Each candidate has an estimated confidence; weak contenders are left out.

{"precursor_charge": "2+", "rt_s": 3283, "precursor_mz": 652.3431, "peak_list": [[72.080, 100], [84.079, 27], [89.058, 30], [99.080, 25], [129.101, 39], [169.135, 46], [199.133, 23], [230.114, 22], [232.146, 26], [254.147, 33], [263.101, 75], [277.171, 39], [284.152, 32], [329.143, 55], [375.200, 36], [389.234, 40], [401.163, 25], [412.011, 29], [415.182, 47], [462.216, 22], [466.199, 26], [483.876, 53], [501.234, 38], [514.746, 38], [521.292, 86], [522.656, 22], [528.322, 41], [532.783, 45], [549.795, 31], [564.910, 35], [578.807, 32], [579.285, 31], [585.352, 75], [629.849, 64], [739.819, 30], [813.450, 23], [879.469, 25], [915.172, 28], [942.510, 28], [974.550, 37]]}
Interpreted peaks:
y2: 232.15
y5: 528.32
y6: 585.35
y9: 942.51
y10^2: 521.29
y11^2: 578.81
b2: 263.10
immonium V: 72.08
Sequence: FDVEIDGKPAGR
Confidence in the match: high, 90%
Alternative assignments: none
Chemical formula: C57H90N16O19
Calculated monoisotopic mass: 1302.6568 Da
Bonds covered: 6 of 11
Measured neutral mass: 1302.672 Da
Order taken from the database: E4-D6, K8-A10, G11-R12

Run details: Organism of origin: Morus alba. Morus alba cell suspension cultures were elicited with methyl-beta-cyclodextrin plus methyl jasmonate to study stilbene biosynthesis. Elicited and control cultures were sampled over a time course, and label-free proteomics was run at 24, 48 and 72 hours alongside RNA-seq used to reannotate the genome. Proteins were proteolysed with trypsin. The fragmentation method was CID, and the measurements were made on 6550 iFunnel Q-TOF LC/MS.